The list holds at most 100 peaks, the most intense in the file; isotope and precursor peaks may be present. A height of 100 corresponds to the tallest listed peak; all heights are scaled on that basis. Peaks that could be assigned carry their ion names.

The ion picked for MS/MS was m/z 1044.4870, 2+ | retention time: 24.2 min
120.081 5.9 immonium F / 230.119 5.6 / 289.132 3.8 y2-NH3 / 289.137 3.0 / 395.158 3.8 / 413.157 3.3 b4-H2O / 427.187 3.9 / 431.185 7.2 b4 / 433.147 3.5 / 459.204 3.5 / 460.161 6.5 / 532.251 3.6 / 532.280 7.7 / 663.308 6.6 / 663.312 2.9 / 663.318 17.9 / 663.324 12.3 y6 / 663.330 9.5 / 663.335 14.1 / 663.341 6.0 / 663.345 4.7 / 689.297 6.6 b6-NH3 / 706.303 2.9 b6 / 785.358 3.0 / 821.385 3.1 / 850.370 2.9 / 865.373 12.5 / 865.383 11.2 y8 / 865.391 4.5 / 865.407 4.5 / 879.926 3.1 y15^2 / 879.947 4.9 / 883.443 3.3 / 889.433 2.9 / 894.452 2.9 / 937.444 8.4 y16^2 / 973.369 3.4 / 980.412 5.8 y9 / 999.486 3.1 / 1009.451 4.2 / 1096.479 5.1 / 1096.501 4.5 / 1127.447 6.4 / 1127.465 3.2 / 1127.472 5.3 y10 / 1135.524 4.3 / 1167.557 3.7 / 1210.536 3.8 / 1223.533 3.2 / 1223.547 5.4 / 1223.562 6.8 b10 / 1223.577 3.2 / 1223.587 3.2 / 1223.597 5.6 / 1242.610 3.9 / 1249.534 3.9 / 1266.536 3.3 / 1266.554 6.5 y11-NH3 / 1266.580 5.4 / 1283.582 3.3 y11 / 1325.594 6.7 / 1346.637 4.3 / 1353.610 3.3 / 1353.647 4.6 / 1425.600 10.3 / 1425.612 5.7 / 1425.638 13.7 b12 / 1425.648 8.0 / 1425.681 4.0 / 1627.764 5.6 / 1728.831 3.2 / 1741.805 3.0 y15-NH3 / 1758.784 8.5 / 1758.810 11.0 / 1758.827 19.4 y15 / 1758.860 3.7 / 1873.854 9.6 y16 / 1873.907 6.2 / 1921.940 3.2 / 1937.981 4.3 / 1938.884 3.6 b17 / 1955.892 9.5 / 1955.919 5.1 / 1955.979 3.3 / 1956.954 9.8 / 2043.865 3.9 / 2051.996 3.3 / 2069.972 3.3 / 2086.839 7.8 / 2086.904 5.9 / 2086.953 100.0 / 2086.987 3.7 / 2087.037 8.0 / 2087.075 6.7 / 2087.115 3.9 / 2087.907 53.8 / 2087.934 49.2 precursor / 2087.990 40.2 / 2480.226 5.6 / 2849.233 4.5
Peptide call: VDDTQFVRFDSDAASQRM
Estimated confidence: high
Modifications: none
Theoretical neutral mass: 2086.9378 Da
Bond coverage: 10 of 17
Protein: HLA class I histocompatibility antigen, A alpha chain (HLA-A, P04439)
Residues whose order the peaks leave open: V1-D2, Q5-F6, S11-D12, A13-R17

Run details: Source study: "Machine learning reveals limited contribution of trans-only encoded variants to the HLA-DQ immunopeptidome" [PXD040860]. Sample species: Homo sapiens. Experimental condition: run type: fraction series; strain: IHW09100; material: HLA-homozygous B lymphoblastoid cells; medium: RPMI with 15% fetal bovine serum and sodium pyruvate; extract: HLA-DQ-bound peptides (SPVL3 antibody affinity eluate); fraction: RP-HPLC fraction 21. The spectra come from peptides that were not subjected to protease digestion. The mass spectrometer was TripleTOF 5600.